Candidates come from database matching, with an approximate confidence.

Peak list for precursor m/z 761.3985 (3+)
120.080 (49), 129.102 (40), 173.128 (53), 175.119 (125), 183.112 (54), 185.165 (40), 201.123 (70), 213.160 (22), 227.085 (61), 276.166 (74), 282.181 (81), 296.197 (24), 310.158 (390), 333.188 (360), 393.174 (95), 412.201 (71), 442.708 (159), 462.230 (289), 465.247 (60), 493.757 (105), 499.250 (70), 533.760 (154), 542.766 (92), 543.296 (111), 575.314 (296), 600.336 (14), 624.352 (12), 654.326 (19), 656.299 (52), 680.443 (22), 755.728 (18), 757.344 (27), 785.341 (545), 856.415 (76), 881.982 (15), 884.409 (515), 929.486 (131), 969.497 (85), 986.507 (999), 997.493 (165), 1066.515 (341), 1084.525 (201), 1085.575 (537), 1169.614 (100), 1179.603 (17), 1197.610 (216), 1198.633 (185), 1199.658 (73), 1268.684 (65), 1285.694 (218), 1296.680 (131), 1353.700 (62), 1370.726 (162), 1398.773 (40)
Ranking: {"RDEPTGEVLSLVGK(+226.08)LEGTR": "strong, 90%"}
Elemental formula: C97H164N28O33S; Calculated mass: 2281.1736 Da; Cleavages seen: 13 of 18; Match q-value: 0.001; Neutral mass: 2281.174 Da; Order taken from the database: R1-G6
Annotation:
175.119,y1 +R
276.166,y2 +T
333.188,y3 +G
462.230,y4 +E
575.314,y5 +L
929.486,y6 +K(+226.08)
465.247,y6++
986.507,y7 +G
493.757,y7++
1085.575,y8 +V
543.296,y8++
1285.694,y10 +SL
1398.773,y11 +L
656.299,b6
785.341,b7 +E
393.174,b7++
884.409,b8 +V
442.708,b8++
997.493,b9 +L
499.250,b9++
1084.525,b10 +S
542.766,b10++
1197.610,b11 +L
1296.680,b12 +V
1353.700,b13 +G
1066.515,b10-H2O
533.760,b10-H2O++
1179.603,b11-H2O
757.344,a7
856.415,a8
969.497,a9
1169.614,a11
1268.684,a12
755.728,p-NH3+++
173.128,internal-LS-CO
183.112,internal-LS-H2O
185.165,internal-VL-CO
201.123,internal-LS
213.160,internal-VL
412.201,internal-GK(+226.08)
624.352,internal-LVGK(+226.08)
654.326,internal-GK(+226.08)LE

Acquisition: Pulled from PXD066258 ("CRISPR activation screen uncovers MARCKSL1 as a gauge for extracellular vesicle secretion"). The analysed material came from Homo sapiens. For digestion, trypsin was used. Spectra were acquired by HCD fragmentation.